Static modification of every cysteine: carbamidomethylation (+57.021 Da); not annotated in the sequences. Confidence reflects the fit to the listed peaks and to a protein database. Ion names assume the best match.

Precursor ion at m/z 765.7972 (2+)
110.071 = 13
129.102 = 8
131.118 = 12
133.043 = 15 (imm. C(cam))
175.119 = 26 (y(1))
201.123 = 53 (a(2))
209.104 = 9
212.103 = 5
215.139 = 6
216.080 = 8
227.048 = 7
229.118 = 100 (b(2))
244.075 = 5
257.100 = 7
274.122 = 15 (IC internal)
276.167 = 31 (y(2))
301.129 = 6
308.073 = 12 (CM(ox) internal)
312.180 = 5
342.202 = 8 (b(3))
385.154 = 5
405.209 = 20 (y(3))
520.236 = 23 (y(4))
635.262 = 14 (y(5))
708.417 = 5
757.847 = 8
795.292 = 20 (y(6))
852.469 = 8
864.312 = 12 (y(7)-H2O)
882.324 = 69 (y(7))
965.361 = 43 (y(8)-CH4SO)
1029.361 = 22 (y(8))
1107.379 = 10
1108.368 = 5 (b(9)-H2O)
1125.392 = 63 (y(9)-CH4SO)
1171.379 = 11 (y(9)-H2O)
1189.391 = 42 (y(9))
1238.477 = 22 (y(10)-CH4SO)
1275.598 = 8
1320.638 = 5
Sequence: VEICM(ox)SCDDETR, probability 0.99
Modifications: oxidation on M5
Chemical formula: C57H95N17O26S3
Theoretical neutral mass: 1529.5796 Da
Mass error: +0.1 ppm
Bonds covered: 10 of 11
Measured neutral mass: 1529.580 Da

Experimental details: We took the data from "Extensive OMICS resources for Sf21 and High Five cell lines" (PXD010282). Organisms in this study: Spodoptera frugiperda and Trichoplusia ni. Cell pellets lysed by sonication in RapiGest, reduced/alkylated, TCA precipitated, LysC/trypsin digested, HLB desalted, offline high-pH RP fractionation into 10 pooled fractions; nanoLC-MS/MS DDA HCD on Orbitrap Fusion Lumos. The sample: strain: Sf21; material: cells; extract: tryptic peptides, high pH reversed-phase prefractionated; method: MaxQuant Andromeda peak list, HCD FTMS. The protease used was trypsin. Note that fragments of known charge are reported as if singly charged.